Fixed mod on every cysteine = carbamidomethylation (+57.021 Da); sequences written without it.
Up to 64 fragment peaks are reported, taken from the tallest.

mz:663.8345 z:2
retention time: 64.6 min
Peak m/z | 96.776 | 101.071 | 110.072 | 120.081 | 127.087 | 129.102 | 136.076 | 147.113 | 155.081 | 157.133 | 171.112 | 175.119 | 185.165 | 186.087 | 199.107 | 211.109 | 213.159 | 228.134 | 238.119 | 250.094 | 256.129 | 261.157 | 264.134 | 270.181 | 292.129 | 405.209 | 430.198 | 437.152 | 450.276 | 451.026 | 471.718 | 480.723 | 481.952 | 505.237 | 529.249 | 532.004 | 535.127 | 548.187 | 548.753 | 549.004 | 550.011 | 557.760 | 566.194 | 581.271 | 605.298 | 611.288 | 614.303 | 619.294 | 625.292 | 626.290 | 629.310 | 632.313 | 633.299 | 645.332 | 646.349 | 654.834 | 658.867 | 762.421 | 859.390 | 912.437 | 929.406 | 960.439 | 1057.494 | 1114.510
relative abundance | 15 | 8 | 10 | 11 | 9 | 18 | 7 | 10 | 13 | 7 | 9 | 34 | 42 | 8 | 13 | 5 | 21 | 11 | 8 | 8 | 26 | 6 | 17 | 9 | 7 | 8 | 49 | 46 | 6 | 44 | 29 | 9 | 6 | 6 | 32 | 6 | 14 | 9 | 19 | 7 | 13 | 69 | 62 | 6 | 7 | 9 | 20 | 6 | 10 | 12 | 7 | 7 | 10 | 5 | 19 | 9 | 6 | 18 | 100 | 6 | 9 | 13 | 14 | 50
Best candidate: VLGPTPEQQSDR 99%
Modifications: none; Bonds covered: 8 of 11; Neutral mass: 1325.654 Da; Residues the ladder does not order: P6-E7, Q9-D11
Peak assignments: 101.071 = imm Q, 127.087 = int(GP-CO), 155.081 = int(GP), 171.112 = int(LG), 175.119 = y1, 185.165 = a2, 199.107 = int(PT), 213.159 = b2, 238.119 = int(GPT-H2O), 256.129 = int(GPT), 270.181 = b3, 430.198 = y7++, 450.276 = b5-H2O, 471.718 = y8-H2O++, 480.723 = y8++, 505.237 = y4, 529.249 = y9++, 548.753 = y10-H2O++, 557.760 = y10++, 605.298 = y11-H2O++, 614.303 = y11++, 633.299 = y5, 654.834 = precursor-H2O++, 859.390 = y7, 960.439 = y8, 1057.494 = y9, 1114.510 = y10

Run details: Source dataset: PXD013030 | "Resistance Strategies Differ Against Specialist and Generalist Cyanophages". The sample: organism: Synechococcus; treatment: cyanophage infection. The digestion used trypsin. Acquisition: HCD on Q Exactive.